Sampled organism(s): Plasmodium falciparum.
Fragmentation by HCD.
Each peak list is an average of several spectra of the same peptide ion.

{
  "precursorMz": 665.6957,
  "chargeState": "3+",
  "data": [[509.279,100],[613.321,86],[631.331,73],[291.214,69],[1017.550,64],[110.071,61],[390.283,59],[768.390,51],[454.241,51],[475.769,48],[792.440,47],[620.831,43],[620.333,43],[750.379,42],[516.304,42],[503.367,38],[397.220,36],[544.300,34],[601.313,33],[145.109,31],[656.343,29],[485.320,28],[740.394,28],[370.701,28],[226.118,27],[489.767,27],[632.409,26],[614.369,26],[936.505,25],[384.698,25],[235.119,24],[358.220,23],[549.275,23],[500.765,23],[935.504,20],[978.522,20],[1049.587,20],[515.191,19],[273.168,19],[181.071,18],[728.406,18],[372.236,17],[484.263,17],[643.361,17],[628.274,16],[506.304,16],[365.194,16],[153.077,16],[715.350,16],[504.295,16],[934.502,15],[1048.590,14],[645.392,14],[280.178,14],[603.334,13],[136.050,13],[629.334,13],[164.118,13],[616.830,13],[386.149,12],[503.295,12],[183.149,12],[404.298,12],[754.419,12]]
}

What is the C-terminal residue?
K, lysine.

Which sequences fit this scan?
[iTRAQ4plex]-GVGWSHPLPQC[Carbamidomethyl]EIVK[iTRAQ4plex]
How sure: near certain, 99%
Also possible: none

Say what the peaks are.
{"291.214": "y1", "390.283": "y2", "503.367": "y3", "632.409": "y4", "792.440": "y5", "1017.550": "y7", "509.279": "y7^2", "358.220": "b3", "544.300": "b4", "631.331": "b5", "768.390": "b6", "384.698": "b6^2", "978.522": "b8", "489.767": "b8^2", "500.765": "y7-NH3^2", "613.321": "b5-H2O", "750.379": "b6-H2O", "516.304": "a4", "603.334": "a5", "740.394": "a6", "226.118": "int(PQ)", "235.119": "int(HP)", "386.149": "int(PQC[Carbamidomethyl])", "515.191": "int(PQC[Carbamidomethyl]E)", "628.274": "int(PQC[Carbamidomethyl]EI)", "110.071": "H immonium", "145.109": "tag ion"}

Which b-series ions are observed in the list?
b3, b4, b5, b6 and b8.

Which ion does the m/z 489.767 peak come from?
The peak at m/z 489.767 belongs to b8^2, i.e. the first 8 residues (GVGWSHPL), charge 2+.